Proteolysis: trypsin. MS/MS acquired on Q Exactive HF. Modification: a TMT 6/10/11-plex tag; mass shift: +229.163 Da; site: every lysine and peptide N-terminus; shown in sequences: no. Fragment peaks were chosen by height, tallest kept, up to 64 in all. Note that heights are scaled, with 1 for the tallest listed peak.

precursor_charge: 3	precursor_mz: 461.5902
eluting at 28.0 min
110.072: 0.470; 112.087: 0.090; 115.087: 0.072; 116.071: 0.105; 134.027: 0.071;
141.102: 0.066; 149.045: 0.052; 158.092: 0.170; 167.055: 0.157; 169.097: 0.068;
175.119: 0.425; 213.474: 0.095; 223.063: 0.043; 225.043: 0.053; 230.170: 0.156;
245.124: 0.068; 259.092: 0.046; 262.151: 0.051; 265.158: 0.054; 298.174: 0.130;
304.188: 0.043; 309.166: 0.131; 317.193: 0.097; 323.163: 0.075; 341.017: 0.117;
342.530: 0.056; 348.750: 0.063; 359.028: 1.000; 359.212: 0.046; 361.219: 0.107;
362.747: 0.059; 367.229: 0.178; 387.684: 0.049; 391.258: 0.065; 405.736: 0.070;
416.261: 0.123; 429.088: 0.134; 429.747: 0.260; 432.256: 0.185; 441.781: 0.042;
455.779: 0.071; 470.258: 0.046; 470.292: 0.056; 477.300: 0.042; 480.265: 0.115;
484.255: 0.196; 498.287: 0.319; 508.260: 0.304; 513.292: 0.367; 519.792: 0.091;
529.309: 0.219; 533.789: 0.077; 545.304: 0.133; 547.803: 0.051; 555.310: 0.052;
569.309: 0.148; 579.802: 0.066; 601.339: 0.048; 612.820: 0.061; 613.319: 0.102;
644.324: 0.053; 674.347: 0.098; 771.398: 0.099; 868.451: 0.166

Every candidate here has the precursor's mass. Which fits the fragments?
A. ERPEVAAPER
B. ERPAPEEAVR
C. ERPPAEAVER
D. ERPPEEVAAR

Answer: D (ERPPEEVAAR).

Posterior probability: 99%
Fragment assignments:
ion	m/z
immonium R-NH3	112.087
y1-NH3	158.092
y1	175.119
intact tag	230.170
b3-NH3++	298.174
y3	317.193
b1	359.212
y4	416.261
b6++	484.255
b2-NH3	498.287
b7++	533.789
y5	545.304
b8++	569.309
y6	674.347
y7	771.398
y8	868.451